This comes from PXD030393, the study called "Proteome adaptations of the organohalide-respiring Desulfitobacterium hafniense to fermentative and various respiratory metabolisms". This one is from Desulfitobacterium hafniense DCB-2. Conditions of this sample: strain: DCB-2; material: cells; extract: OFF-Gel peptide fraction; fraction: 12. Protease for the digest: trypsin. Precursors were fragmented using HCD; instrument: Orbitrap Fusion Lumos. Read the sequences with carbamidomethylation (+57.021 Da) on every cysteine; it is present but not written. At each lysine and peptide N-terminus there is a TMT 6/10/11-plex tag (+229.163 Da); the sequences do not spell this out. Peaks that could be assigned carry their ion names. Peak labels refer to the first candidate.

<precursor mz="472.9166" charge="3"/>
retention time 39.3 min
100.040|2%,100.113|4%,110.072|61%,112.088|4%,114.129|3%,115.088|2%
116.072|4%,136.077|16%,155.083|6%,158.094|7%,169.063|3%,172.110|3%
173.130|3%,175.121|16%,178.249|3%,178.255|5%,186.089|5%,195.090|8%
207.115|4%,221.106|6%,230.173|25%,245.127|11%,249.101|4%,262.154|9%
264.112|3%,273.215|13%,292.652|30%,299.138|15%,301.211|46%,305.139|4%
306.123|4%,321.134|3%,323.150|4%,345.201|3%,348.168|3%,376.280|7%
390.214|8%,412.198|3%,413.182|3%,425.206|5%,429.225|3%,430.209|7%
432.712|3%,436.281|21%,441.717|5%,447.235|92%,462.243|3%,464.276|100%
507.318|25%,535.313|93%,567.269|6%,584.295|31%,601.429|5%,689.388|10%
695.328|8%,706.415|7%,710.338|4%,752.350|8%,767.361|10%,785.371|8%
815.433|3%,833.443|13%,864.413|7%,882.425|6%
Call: no confident match
Precursor neutral mass: 1415.728 Da